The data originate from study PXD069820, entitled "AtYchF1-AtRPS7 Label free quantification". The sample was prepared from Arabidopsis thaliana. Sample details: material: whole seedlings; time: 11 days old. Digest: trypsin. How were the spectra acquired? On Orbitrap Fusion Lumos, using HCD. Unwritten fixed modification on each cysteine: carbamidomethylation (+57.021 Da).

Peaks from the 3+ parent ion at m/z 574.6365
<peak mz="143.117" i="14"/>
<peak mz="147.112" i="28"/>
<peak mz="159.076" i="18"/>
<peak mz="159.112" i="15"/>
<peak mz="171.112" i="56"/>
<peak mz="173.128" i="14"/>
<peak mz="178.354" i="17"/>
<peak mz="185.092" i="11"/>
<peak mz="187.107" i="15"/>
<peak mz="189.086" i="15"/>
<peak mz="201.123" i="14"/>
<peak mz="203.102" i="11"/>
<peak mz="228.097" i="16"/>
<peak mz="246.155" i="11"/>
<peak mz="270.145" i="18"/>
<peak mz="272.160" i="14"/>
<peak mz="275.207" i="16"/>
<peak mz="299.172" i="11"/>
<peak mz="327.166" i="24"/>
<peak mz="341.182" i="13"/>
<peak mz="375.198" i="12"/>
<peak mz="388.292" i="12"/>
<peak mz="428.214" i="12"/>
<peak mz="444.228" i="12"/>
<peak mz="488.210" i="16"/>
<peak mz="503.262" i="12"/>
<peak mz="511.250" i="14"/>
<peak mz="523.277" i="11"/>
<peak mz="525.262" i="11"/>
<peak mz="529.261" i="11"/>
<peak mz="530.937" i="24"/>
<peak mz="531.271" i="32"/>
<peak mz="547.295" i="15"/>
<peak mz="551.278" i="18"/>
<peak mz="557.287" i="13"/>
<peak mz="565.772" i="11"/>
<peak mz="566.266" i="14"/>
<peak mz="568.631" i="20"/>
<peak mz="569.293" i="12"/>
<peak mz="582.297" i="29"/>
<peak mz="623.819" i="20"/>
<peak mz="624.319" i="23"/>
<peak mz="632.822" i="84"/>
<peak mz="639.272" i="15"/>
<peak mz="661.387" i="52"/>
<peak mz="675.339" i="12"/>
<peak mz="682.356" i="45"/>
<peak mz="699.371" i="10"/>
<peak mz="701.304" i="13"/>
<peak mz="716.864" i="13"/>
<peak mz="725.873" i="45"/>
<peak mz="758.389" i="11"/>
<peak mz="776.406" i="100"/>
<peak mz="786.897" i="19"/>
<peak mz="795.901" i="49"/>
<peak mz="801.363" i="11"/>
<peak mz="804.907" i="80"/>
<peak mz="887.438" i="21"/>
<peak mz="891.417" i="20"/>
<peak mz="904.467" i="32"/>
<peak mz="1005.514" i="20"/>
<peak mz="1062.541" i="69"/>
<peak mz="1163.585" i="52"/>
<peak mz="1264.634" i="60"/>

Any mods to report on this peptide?
No, nothing to report.

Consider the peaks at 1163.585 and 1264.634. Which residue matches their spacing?
Difference 101.049, in line with threonine (T) (residue mass 101.048).

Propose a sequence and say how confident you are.
IGTSVTTGTQDSGELKK (very strong, 99%)

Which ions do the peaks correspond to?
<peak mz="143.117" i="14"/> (a2)
<peak mz="147.112" i="28"/> (y1)
<peak mz="159.076" i="18"/> (internal GT)
<peak mz="159.112" i="15"/> (internal SV-CO)
<peak mz="171.112" i="56"/> (b2)
<peak mz="173.128" i="14"/> (internal VT-CO)
<peak mz="178.354" i="17"/> (?)
<peak mz="185.092" i="11"/> (internal TT-H2O)
<peak mz="187.107" i="15"/> (internal SV)
<peak mz="189.086" i="15"/> (internal TS)
<peak mz="201.123" i="14"/> (internal VT)
<peak mz="203.102" i="11"/> (internal TT)
<peak mz="228.097" i="16"/> (?)
<peak mz="246.155" i="11"/> (?)
<peak mz="270.145" i="18"/> (?)
<peak mz="272.160" i="14"/> (b3)
<peak mz="275.207" i="16"/> (y2)
<peak mz="299.172" i="11"/> (?)
<peak mz="327.166" i="24"/> (?)
<peak mz="341.182" i="13"/> (b4-H2O)
<peak mz="375.198" i="12"/> (?)
<peak mz="388.292" i="12"/> (y3)
<peak mz="428.214" i="12"/> (?)
<peak mz="444.228" i="12"/> (y8-NH3^2)
<peak mz="488.210" i="16"/> (?)
<peak mz="503.262" i="12"/> (y9^2)
<peak mz="511.250" i="14"/> (?)
<peak mz="523.277" i="11"/> (?)
<peak mz="525.262" i="11"/> (?)
<peak mz="529.261" i="11"/> (?)
<peak mz="530.937" i="24"/> (?)
<peak mz="531.271" i="32"/> (?)
<peak mz="547.295" i="15"/> (?)
<peak mz="551.278" i="18"/> (?)
<peak mz="557.287" i="13"/> (?)
<peak mz="565.772" i="11"/> (?)
<peak mz="566.266" i="14"/> (?)
<peak mz="568.631" i="20"/> (precursor-H2O^3)
<peak mz="569.293" i="12"/> (?)
<peak mz="582.297" i="29"/> (y11^2)
<peak mz="623.819" i="20"/> (y12-H2O^2)
<peak mz="624.319" i="23"/> (y12-H2O^2 M+1)
<peak mz="632.822" i="84"/> (y12^2)
<peak mz="639.272" i="15"/> (?)
<peak mz="661.387" i="52"/> (y6)
<peak mz="675.339" i="12"/> (?)
<peak mz="682.356" i="45"/> (y13^2)
<peak mz="699.371" i="10"/> (b8-H2O)
<peak mz="701.304" i="13"/> (?)
<peak mz="716.864" i="13"/> (y14-H2O^2)
<peak mz="725.873" i="45"/> (y14^2)
<peak mz="758.389" i="11"/> (?)
<peak mz="776.406" i="100"/> (y7)
<peak mz="786.897" i="19"/> (?)
<peak mz="795.901" i="49"/> (y16-H2O^2)
<peak mz="801.363" i="11"/> (?)
<peak mz="804.907" i="80"/> (y16^2)
<peak mz="887.438" i="21"/> (y8-NH3)
<peak mz="891.417" i="20"/> (?)
<peak mz="904.467" i="32"/> (y8)
<peak mz="1005.514" i="20"/> (y9)
<peak mz="1062.541" i="69"/> (y10)
<peak mz="1163.585" i="52"/> (y11)
<peak mz="1264.634" i="60"/> (y12)

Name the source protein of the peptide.
H15 domain-containing protein (C24_LOCUS13037, A0A5S9XER3), residues 365 to 381; number of other genes with the same peptide: 3.

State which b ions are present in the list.
b2 and b3.